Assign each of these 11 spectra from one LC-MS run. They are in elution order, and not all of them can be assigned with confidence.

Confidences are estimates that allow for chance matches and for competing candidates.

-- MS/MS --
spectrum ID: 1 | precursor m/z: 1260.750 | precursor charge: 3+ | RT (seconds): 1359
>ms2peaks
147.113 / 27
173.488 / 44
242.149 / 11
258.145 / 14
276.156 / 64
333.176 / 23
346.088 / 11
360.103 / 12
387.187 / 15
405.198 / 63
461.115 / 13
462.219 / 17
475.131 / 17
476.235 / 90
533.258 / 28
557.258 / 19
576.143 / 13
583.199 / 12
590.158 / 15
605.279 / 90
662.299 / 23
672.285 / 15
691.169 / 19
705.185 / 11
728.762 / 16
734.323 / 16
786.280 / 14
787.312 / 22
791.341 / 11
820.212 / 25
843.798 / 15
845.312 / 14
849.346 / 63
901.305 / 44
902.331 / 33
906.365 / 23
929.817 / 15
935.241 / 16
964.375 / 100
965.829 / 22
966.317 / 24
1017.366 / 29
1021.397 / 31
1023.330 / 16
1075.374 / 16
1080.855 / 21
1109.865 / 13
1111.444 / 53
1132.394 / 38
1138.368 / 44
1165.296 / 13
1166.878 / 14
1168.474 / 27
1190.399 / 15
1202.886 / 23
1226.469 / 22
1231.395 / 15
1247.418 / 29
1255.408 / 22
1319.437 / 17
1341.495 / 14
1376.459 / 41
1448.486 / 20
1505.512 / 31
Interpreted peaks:
* 147.113 = y(1)
* 276.156 = y(2)
* 405.198 = y(3)
* 476.235 = y(4)
* 605.279 = y(5)
* 734.323 = y(6)
* 849.346 = y(7)
* 964.375 = y(8)
* 1111.444 = y(9)
* 1226.469 = y(10)
* 1341.495 = y(11)
* 728.762 = y(12)++
* 786.280 = y(13)++
* 843.798 = y(14)++
* 901.305 = y(15)++
* 965.829 = y(16)++
* 1080.855 = y(18)++
* 1138.368 = y(19)++
* 1202.886 = y(20)++
* 242.149 = b(2)
* 557.258 = b(5)
* 672.285 = b(6)
* 787.312 = b(7)
* 902.331 = b(8)
* 1017.366 = b(9)
* 1132.394 = b(10)
* 1247.418 = b(11)
* 1376.459 = b(12)
* 1505.512 = b(13)
* 258.145 = y(2)-H2O
* 387.187 = y(3)-H2O
* 346.088 = int DDD
* 360.103 = int DED
* 461.115 = int DDDD
* 475.131 = int DEDD
Rank 1: (cam)-LAADEDDDDDDEEDDDEDDDDDDFDDEEAEEK
P(correct): 60%

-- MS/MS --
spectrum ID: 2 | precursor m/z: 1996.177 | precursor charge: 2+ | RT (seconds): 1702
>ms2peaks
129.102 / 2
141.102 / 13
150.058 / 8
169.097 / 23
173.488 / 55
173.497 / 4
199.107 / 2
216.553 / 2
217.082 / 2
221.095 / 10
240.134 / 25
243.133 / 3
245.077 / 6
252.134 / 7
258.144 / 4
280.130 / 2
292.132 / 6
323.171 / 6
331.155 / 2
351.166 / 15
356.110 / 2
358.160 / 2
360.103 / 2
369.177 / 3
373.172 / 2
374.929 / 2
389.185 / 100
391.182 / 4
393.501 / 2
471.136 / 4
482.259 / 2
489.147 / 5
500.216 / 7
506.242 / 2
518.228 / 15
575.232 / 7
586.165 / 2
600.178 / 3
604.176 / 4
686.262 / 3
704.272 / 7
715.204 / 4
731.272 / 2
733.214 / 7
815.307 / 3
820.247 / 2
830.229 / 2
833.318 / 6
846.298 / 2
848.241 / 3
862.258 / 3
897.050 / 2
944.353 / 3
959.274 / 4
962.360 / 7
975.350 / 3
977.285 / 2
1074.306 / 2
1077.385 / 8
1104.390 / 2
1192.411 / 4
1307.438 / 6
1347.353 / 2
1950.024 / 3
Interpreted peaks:
* 150.058 = y(1)
* 221.095 = y(2)
* 292.132 = y(3)
* 389.185 = y(4)
* 518.228 = y(5)
* 258.144 = b(2)
* 373.172 = b(3)
* 575.232 = b(5)
* 704.272 = b(6)
* 833.318 = b(7)
* 962.360 = b(8)
* 1077.385 = b(9)
* 1192.411 = b(10)
* 1307.438 = b(11)
* 500.216 = y(5)-H2O
* 240.134 = b(2)-H2O
* 686.262 = b(6)-H2O
* 815.307 = b(7)-H2O
* 944.353 = b(8)-H2O
* 141.102 = int PA-CO
* 169.097 = int PA
* 217.082 = int SE
* 243.133 = int EI
* 245.077 = int ED
* 358.160 = int DEI
* 360.103 = int EDD
* 369.177 = int EPAA
* 489.147 = int EEDD
Rank 1: KEDSDEEEDDDSEEDEEDDEDEDEDEDEIEPAAM
P(correct): 90%
Explained intensity: 63%
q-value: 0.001
Stretches of unproven order: K1-E2, S4-D5, S12-I29

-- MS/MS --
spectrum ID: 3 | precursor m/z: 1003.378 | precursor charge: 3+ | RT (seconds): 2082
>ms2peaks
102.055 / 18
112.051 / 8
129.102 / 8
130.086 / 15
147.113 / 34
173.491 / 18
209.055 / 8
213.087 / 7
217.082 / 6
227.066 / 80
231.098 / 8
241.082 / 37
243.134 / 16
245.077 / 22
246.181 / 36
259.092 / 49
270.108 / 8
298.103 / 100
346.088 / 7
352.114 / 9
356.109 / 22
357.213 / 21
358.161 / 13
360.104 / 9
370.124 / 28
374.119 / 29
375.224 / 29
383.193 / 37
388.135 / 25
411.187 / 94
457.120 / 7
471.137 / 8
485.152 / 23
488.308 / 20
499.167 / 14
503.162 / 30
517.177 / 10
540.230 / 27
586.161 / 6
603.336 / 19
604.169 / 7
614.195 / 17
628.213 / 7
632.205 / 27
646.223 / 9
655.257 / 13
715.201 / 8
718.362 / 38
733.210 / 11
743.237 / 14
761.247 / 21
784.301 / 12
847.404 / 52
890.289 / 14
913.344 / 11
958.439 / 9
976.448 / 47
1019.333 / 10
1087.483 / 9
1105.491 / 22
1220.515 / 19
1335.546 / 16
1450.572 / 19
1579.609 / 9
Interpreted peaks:
* 147.113 = y(1)
* 246.181 = y(2)
* 375.224 = y(3)
* 488.308 = y(4)
* 603.336 = y(5)
* 718.362 = y(6)
* 847.404 = y(7)
* 976.448 = y(8)
* 1105.491 = y(9)
* 1220.515 = y(10)
* 1335.546 = y(11)
* 1450.572 = y(12)
* 1579.609 = y(13)
* 227.066 = b(2)
* 298.103 = b(3)
* 411.187 = b(4)
* 540.230 = b(5)
* 655.257 = b(6)
* 784.301 = b(7)
* 913.344 = b(8)
* 129.102 = y(1)-H2O
* 130.086 = y(1)-NH3
* 357.213 = y(3)-H2O
* 958.439 = y(8)-H2O
* 1087.483 = y(9)-H2O
* 209.055 = b(2)-H2O
* 102.055 = a(1)
* 270.108 = a(3)
* 383.193 = a(4)
* 217.082 = int ED-CO
* 231.098 = int EE-CO
* 241.082 = int EE-H2O
* 243.134 = int IE
* 245.077 = int ED
* 259.092 = int EE
* 346.088 = int DDD
* 356.109 = int EDE-H2O
* 358.161 = int IED
* 360.104 = int EDD
* 370.124 = int EEE-H2O
* 374.119 = int EDE
* 388.135 = int EEE
* 503.162 = int EDEE
* 517.177 = int EEEE
Rank 1: EN(-nh3)AIEDEEEEEEEDDDEEEDDLEVK
P(correct): 75%

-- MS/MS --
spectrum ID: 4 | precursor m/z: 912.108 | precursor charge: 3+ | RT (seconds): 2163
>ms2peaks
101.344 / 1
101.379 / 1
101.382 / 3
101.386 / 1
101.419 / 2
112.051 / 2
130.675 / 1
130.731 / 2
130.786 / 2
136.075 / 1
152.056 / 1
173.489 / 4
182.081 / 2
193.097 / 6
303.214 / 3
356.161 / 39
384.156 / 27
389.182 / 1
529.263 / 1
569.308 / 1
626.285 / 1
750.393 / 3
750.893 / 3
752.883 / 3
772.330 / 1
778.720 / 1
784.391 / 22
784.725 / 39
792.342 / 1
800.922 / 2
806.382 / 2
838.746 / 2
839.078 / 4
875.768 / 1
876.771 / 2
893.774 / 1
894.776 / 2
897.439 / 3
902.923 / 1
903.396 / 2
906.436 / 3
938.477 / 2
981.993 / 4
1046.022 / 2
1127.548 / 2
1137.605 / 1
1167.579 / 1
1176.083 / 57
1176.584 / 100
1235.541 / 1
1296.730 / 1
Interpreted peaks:
* 303.214 = y(2)
* 1137.605 = y(9)
* 569.308 = y(9)++
* 750.393 = y(12)++
* 800.922 = y(13)++
* 938.477 = y(15)++
* 981.993 = y(16)++
* 1046.022 = y(17)++
* 1127.548 = y(18)++
* 1176.083 = y(19)++
* 784.391 = y(19)+++
* 838.746 = y(20)+++
* 384.156 = b(2)
* 772.330 = b(5)
* 1235.541 = b(9)
* 1167.579 = y(19)-NH3++
* 193.097 = a(1)
* 356.161 = a(2)
* 906.436 = parent-NH3+++
* 389.182 = int PYQ
* 136.075 = Imm-Y
* 750.893 = y(12)++ iso1
* 784.725 = y(19)+++ iso1
* 839.078 = y(20)+++ iso1
* 1176.584 = y(19)++ iso1
Rank 1: (cam)-YYPYQSFQTPQHPSFLFQDKR
P(correct): 35%

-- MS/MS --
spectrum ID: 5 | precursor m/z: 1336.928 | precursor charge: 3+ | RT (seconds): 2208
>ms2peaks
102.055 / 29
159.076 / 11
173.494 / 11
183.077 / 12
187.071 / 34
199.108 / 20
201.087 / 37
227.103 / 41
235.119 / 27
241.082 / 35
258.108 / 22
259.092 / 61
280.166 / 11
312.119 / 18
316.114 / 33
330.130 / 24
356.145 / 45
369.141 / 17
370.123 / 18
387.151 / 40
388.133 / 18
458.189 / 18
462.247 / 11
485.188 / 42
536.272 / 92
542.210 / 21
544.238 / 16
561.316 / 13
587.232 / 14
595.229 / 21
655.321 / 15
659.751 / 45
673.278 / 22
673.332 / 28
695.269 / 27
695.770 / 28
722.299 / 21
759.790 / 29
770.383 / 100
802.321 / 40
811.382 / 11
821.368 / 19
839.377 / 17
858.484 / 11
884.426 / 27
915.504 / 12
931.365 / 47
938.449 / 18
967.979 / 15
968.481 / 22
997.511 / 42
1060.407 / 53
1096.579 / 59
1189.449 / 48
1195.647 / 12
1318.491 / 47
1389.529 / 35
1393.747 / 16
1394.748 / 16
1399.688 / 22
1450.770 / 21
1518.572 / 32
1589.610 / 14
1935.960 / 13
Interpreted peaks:
* 536.272 = y(5)
* 673.332 = y(6)
* 770.383 = y(7)
* 884.426 = y(8)
* 997.511 = y(9)
* 1096.579 = y(10)
* 1195.647 = y(11)
* 1393.747 = y(13)
* 1450.770 = y(14)
* 967.979 = y(18)++
* 544.238 = b(4)
* 673.278 = b(5)
* 802.321 = b(6)
* 931.365 = b(7)
* 1060.407 = b(8)
* 1189.449 = b(9)
* 595.229 = b(9)++
* 1318.491 = b(10)
* 659.751 = b(10)++
* 1389.529 = b(11)
* 695.269 = b(11)++
* 1518.572 = b(12)
* 759.790 = b(12)++
* 1589.610 = b(13)
* 655.321 = y(6)-H2O
* 159.076 = int GE-CO
* 183.077 = int EA-H2O
* 187.071 = int GE
* 199.108 = int PT
* 201.087 = int EA
* 227.103 = int PE
* 235.119 = int PH
* 241.082 = int EE-H2O
* 258.108 = int EAG
* 259.092 = int EE
* 312.119 = int EEA-H2O
* 316.114 = int GEE
* 330.130 = int EEA
* 356.145 = int PEE
* 370.123 = int EEE-H2O
* 387.151 = int EAGE
* 388.133 = int EEE
* 462.247 = int LNPH
* 485.188 = int PEEE
* 542.210 = int PEEEG
* 102.055 = Imm-E
* 695.770 = b(11)++ iso1
* 968.481 = y(18)++ iso1
* 1394.748 = y(13) iso1
Rank 1: REEEEEEEEEAEAGEEAVPEEEGPTVVLNPHPSLGY
P(correct): 99%
Explained intensity: 87%
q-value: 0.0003
Stretches of unproven order: R1-E4, G14-V18, P19-E22, P24-T25, P32-Y36

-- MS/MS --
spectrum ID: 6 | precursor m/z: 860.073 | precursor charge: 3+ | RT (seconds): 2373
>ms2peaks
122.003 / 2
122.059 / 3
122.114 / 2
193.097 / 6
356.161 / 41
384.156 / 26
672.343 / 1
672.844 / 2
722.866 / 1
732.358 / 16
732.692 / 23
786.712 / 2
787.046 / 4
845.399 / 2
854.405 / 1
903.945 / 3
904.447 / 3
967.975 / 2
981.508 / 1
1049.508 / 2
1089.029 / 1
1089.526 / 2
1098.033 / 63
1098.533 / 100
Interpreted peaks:
* 981.508 = y(8)
* 672.343 = y(11)++
* 722.866 = y(12)++
* 903.945 = y(15)++
* 967.975 = y(16)++
* 1049.508 = y(17)++
* 1098.033 = y(18)++
* 732.358 = y(18)+++
* 786.712 = y(19)+++
* 384.156 = b(2)
* 1089.029 = y(18)-H2O++
* 1089.526 = y(18)-NH3++
* 193.097 = a(1)
* 356.161 = a(2)
* 854.405 = parent-NH3+++
* 672.844 = y(11)++ iso1
* 732.692 = y(18)+++ iso1
* 787.046 = y(19)+++ iso1
* 904.447 = y(15)++ iso1
* 1098.533 = y(18)++ iso1
Rank 1: (cam)-YYPYQSFQTPQHPSFLFQDK
P(correct): 35%

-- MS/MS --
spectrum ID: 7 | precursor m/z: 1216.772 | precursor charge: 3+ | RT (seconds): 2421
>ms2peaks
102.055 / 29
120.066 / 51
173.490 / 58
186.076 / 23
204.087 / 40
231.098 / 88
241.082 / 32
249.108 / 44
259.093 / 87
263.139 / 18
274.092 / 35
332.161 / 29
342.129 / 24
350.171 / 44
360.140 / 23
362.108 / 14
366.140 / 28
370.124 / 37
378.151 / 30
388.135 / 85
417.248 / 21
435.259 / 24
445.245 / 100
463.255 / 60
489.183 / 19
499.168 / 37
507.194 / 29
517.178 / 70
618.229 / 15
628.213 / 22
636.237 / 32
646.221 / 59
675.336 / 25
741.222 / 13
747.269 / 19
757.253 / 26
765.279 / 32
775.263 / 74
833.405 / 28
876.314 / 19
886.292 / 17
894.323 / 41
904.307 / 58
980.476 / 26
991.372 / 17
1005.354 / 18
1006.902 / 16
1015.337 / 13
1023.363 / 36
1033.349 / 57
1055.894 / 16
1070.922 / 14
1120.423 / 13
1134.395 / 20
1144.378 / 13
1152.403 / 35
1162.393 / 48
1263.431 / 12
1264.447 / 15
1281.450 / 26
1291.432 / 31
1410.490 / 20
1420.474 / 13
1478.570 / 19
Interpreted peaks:
* 120.066 = y(1)
* 249.108 = y(2)
* 378.151 = y(3)
* 507.194 = y(4)
* 636.237 = y(5)
* 765.279 = y(6)
* 894.323 = y(7)
* 1023.363 = y(8)
* 1152.403 = y(9)
* 1281.450 = y(10)
* 1410.490 = y(11)
* 263.139 = b(2)
* 350.171 = b(3)
* 463.255 = b(4)
* 675.336 = b(6)
* 833.405 = b(8)
* 980.476 = b(9)
* 1478.570 = b(13)
* 102.055 = y(1)-H2O
* 231.098 = y(2)-H2O
* 360.140 = y(3)-H2O
* 489.183 = y(4)-H2O
* 618.229 = y(5)-H2O
* 747.269 = y(6)-H2O
* 876.314 = y(7)-H2O
* 1005.354 = y(8)-H2O
* 1134.395 = y(9)-H2O
* 1263.431 = y(10)-H2O
* 332.161 = b(3)-H2O
* 445.245 = b(4)-H2O
* 435.259 = a(4)
* 241.082 = int EE-H2O
* 259.093 = int EE
* 370.124 = int EEE-H2O
* 388.135 = int EEE
* 517.178 = int EEEE
Rank 1: VYSLPDGTFSS(ph)DEDEEEEEEEEEEEEEEET
P(correct): 50%
Next best: VYSLPDGTFS(ph)SDEDEEEEEEEEEEEEEEET (45%)
Too few site-determining ions to place the modification firmly.

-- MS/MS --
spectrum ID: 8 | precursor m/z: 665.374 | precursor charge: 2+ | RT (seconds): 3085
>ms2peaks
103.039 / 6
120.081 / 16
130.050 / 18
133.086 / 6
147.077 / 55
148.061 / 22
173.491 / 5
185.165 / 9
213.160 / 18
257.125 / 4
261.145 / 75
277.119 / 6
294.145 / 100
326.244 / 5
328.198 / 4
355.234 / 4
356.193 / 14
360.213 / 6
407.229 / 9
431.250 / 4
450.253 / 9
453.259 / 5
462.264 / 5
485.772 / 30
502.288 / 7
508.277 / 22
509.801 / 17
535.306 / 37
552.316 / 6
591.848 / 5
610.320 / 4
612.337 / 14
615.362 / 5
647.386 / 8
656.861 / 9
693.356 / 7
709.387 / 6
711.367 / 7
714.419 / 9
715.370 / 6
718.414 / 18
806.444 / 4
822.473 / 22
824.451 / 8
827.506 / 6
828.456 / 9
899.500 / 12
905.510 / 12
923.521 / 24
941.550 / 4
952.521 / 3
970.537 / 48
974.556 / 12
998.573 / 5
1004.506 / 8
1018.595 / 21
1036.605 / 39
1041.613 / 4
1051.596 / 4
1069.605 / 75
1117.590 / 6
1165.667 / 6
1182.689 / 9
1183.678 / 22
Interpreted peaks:
* 148.061 = y(1)
* 261.145 = y(2)
* 360.213 = y(3)
* 431.250 = y(4)
* 502.288 = y(5)
* 974.556 = y(9)
* 356.193 = b(5)
* 552.316 = b(7)
* 828.456 = b(9)
* 899.500 = b(10)
* 970.537 = b(11)
* 1069.605 = b(12)
* 1182.689 = b(13)
* 130.050 = y(1)-H2O
* 952.521 = b(11)-H2O
* 1051.596 = b(12)-H2O
* 328.198 = a(5)
* 1041.613 = a(12)
* 656.861 = parent-NH3++
* 257.125 = int GAGA
* 355.234 = int LAAV
Rank 1: VGAGAPVYLAAVLE
P(correct): 99%
Explained intensity: 35%
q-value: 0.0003
Stretches of unproven order: V1-A5, P6-V7, Y8-L9

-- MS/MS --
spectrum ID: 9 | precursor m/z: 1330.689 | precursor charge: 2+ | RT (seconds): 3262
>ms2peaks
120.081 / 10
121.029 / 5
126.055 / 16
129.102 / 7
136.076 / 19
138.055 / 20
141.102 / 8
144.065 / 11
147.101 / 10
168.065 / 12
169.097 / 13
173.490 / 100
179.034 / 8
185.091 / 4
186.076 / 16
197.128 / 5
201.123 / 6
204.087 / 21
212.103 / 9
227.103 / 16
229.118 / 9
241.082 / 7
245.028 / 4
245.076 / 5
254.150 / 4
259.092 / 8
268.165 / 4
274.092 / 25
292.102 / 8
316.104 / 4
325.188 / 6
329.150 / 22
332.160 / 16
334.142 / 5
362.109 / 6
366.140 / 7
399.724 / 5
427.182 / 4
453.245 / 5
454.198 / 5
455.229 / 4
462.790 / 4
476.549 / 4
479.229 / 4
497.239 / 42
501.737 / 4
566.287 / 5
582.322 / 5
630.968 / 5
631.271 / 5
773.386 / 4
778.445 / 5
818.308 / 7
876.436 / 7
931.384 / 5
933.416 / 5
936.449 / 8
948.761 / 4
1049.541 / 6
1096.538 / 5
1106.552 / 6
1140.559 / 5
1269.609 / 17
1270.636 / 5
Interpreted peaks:
* 329.150 = y(2)
* 497.239 = y(4)
* 773.386 = b(7)
* 936.449 = b(8)
* 1049.541 = b(9)
* 1106.552 = b(10)
* 1269.609 = b(11)
* 876.436 = b(16)++
* 479.229 = y(4)-H2O
* 268.165 = int VPA
* 332.160 = int PAY
* 582.322 = int PVTNAV
* 120.081 = Imm-F
* 136.076 = Imm-Y
Rank 1: MKEIAEAYLGYPVTNAVITVPAYF
P(correct): 90%
Explained intensity: 26%
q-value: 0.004
Stretches of unproven order: M1-A7, P12-A16, V17-V20, P21-A22, Y23-F24

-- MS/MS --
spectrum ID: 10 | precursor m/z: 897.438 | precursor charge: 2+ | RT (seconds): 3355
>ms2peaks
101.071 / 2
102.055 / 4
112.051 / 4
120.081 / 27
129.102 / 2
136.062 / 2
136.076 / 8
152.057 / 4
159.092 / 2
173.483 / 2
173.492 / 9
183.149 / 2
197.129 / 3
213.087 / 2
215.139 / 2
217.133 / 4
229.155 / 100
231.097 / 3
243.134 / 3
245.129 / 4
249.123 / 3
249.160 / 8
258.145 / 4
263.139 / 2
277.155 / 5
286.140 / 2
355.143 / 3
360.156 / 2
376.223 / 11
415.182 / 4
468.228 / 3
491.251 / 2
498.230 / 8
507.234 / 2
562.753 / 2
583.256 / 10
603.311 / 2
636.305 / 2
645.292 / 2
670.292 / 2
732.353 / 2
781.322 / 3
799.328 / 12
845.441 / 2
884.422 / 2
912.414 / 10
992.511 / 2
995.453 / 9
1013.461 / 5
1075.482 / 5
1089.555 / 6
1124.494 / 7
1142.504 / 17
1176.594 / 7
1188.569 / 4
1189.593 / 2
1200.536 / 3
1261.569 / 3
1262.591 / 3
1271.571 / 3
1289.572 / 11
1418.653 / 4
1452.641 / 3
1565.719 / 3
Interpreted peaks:
* 229.155 = y(2)
* 376.223 = y(3)
* 277.155 = b(2)
* 1075.482 = b(9)
* 1188.569 = b(10)
* 1418.653 = b(12)
* 1565.719 = b(13)
* 249.160 = a(2)
* 197.129 = int LT-H2O
* 213.087 = int TE-H2O
* 215.139 = int LT
* 217.133 = int FP-CO
* 231.097 = int TE
* 243.134 = int EL
* 245.129 = int FP
* 355.143 = int PPC(cam)
* 468.228 = int IPPC(cam)
* 491.251 = int LTEF
* 583.256 = int PPC(cam)LD
* 670.292 = int PPC(cam)LDS
* 102.055 = Imm-E
* 120.081 = Imm-F
* 136.076 = Imm-Y
Rank 1: YIPPC(cam)LDSELTEFPL
P(correct): 65%

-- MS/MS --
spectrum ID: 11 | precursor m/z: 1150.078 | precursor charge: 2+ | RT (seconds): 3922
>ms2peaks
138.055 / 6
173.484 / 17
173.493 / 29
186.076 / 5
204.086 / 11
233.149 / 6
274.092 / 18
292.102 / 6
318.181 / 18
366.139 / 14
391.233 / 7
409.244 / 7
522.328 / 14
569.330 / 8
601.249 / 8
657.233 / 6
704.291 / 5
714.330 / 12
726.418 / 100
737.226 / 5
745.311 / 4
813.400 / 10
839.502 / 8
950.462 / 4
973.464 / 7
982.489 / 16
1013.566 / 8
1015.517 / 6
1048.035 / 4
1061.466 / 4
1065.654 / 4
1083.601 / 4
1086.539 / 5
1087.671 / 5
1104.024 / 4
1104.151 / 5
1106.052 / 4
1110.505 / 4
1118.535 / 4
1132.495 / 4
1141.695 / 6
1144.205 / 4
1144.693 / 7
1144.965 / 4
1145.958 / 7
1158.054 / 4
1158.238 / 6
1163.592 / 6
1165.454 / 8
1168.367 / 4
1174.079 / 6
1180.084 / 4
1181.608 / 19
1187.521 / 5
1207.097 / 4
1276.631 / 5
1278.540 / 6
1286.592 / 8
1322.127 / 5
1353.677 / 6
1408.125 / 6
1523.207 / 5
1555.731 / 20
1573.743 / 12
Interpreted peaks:
* 318.181 = y(2)
* 726.418 = y(6)
* 839.502 = y(7)
* 1013.566 = y(9)
* 601.249 = b(6)
* 714.330 = b(7)
* 813.400 = b(8)
* 1187.521 = b(11)
* 1286.592 = b(12)
* 1573.743 = b(15)
* 1555.731 = b(15)-H2O
* 409.244 = int LPPT
* 522.328 = int PPTII
Rank 1: EGEDAVIVC(cam)DVVSSLPPTIIW
P(correct): 90%
Explained intensity: 39%
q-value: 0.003
Stretches of unproven order: E1-V6, C9-V11, P16-I19, I20-W21

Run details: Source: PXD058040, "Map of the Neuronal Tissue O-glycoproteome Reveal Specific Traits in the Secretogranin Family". The analysed material came from Homo sapiens. The protease used was trypsin. The instrument was Orbitrap Fusion, and the fragmentation method was HCD.